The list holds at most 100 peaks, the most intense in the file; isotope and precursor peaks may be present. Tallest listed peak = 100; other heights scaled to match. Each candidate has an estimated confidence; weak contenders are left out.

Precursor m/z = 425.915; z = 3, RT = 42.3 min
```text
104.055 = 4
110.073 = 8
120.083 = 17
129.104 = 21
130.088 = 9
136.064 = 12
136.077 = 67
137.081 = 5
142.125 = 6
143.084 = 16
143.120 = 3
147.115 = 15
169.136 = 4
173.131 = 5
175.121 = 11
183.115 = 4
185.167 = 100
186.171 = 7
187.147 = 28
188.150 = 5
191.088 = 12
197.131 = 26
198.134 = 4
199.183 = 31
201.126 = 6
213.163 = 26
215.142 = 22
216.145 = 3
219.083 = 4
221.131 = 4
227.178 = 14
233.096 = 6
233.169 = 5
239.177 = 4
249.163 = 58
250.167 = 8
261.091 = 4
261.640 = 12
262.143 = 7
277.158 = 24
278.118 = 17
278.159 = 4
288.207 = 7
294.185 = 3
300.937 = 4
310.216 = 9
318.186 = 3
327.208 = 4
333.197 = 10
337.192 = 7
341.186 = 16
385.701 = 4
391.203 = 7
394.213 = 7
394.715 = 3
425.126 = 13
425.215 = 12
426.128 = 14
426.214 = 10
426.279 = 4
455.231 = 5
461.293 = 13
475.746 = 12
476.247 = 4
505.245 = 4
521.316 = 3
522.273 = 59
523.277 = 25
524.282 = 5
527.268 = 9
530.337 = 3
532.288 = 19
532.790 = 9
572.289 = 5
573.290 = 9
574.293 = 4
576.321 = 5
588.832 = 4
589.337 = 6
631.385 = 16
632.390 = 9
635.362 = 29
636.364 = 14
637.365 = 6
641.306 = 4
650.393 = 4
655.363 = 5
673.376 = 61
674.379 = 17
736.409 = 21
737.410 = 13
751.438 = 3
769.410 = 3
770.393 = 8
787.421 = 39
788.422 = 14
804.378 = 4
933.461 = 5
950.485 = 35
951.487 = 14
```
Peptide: VIIYNPDKWK
Match probability: 99%
Not ruled out: none
Mods: none
Calculated mass: 1274.7023 Da
Intensity explained: 57%
Protein: DUF4865 family protein (RAK27_02140, A0AAW9K211)
Protein positions: 134-143
Ion assignments: {"129.10": "y1-H2O", "130.09": "y1-NH3", "136.08": "Imm-Y", "137.08": "Imm-Y M+1", "147.12": "y1", "185.17": "a2", "186.17": "a2 M+1", "199.18": "int II-CO", "213.16": "b2", "227.18": "int II", "249.16": "int IY-CO", "250.17": "int IY-CO M+1", "277.16": "int IY", "278.12": "int YN", "278.16": "int IY M+1", "333.20": "y2", "337.19": "y5++", "341.19": "int PDK", "385.70": "y6-NH3++", "391.20": "int IYN", "394.21": "y6++", "394.72": "y6++ M+1", "455.23": "int NPDK", "461.29": "y3", "475.75": "y7++", "476.25": "y7++ M+1", "527.27": "int PDKW", "532.29": "y8++", "532.79": "y8++ M+1", "576.32": "y4", "588.83": "y9++", "589.34": "y9++ M+1", "655.36": "y5-H2O", "673.38": "y5", "674.38": "y5 M+1", "769.41": "y6-H2O", "770.39": "y6-NH3", "787.42": "y6", "788.42": "y6 M+1", "933.46": "y7-NH3", "950.49": "y7", "951.49": "y7 M+1"}

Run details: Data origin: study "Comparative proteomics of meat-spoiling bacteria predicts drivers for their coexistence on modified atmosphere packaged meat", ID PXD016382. The sample: material: bacterial cells; medium: meat simulation medium; time: exponential growth phase. The digestion used trypsin. Spectra from Q Exactive HF-X, fragmentation method HCD.